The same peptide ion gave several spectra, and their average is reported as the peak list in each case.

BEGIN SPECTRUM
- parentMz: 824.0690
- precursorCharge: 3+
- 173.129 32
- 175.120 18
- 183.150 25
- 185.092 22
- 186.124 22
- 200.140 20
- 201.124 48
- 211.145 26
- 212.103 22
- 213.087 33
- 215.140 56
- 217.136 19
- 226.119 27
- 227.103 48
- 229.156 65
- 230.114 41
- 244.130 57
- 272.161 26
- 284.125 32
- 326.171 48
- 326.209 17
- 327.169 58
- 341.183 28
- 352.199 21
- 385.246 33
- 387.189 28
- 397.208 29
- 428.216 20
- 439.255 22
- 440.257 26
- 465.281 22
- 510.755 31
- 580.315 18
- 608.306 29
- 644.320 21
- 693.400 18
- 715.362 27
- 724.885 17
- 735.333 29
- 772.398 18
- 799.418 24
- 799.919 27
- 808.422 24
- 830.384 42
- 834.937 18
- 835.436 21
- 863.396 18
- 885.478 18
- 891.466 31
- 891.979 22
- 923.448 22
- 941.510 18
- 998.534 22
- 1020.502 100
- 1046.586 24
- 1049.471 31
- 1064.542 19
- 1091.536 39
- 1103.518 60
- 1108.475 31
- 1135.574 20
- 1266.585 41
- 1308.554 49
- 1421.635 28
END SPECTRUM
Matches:
#1 TLHIYSWSDYIAPDTVANFEK: 0.99
Monoisotopic mass: 2469.1852 Da | Order not fixed by the main ion series: T1-L2, Y5-D9, T15-V16, A17-K21
Peak assignments: 1020.502 y9, 1103.518 b9, 215.140 b2, 1266.585 b10, 1091.536 y10, 284.125 internal APD, 510.755 y9++, 608.306 y5, 397.208 internal IAPD, 387.189 internal DTVA, 272.161 internal TVA, 808.422 y7, 923.448 y8, 465.281 b4, 352.199 b3

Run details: Sampled organism(s): Escherichia coli. Peptide fragmentation: HCD.